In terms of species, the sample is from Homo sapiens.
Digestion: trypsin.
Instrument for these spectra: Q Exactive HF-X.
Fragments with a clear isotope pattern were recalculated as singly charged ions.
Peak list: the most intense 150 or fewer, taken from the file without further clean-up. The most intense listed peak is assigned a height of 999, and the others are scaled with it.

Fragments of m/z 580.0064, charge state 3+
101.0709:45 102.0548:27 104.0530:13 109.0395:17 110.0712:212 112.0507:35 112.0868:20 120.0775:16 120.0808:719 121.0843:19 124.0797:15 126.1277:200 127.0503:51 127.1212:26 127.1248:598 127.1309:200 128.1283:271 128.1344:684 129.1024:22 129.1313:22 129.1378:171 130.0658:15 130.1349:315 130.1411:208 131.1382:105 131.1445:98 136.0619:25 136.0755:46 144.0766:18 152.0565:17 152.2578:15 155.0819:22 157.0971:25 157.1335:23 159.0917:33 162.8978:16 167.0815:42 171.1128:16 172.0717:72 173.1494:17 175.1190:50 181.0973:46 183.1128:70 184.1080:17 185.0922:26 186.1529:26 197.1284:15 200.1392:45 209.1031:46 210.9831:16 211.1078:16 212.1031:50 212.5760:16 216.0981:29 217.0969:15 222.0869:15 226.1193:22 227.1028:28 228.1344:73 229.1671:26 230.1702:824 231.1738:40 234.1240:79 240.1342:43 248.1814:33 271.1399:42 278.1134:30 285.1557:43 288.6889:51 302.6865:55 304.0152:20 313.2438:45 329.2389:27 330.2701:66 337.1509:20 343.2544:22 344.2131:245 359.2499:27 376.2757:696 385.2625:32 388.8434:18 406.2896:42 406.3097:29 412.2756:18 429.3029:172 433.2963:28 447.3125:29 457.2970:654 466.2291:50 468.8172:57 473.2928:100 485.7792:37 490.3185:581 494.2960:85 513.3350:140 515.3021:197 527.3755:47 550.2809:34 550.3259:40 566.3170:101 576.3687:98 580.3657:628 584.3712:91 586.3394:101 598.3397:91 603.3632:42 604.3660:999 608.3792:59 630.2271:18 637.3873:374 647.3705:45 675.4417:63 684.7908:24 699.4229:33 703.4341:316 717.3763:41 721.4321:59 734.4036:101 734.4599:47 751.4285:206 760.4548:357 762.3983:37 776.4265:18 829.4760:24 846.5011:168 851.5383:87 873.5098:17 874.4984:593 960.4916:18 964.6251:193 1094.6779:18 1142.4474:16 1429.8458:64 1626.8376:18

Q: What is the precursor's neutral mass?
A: Mass (neutral) 1736.997 Da, computed as (m/z − 1.00728) × 3.

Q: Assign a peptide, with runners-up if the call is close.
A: [+229.1629]-NLFVGNLNFNK[+229.1629]
Assignment confidence: 99%

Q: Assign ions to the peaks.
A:
* 376.2757 = y1 +K[+229.1629]
* 490.3185 = y2 +N
* 637.3873 = y3 +F
* 751.4285 = y4 +N
* 344.2131 = b1 +[+229.1629]-N
* 457.2970 = b2 +L
* 604.3660 = b3 +F
* 703.4341 = b4 +V
* 760.4548 = b5 +G
* 874.4984 = b6 +N
* 359.2499 = y1-NH3
* 473.2928 = y2-NH3
* 734.4036 = y4-NH3
* 429.3029 = a2
* 576.3687 = a3
* 675.4417 = a4
* 846.5011 = a6
* 129.1024 = int(VG-CO)
* 144.0766 = int(GN-CO)
* 157.0971 = int(VG)
* 172.0717 = int(GN)
* 200.1392 = int(NL-CO)
* 228.1344 = int(NL)
* 271.1399 = int(VGN)
* 285.1557 = int(GNL)
* 120.0808 = immonium F
* 230.1702 = intact tag
* 126.1277 = reporter ion
* 127.1212 = reporter ion
* 127.1248 = reporter ion
* 127.1309 = reporter ion
* 128.1283 = reporter ion
* 128.1344 = reporter ion
* 129.1313 = reporter ion
* 129.1378 = reporter ion
* 130.1349 = reporter ion
* 130.1411 = reporter ion
* 131.1382 = reporter ion
* 131.1445 = reporter ion
* 121.0843 = immonium F isotope
* 231.1738 = intact tag isotope

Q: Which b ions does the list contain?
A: b1, b2, b3, b4, b5 and b6.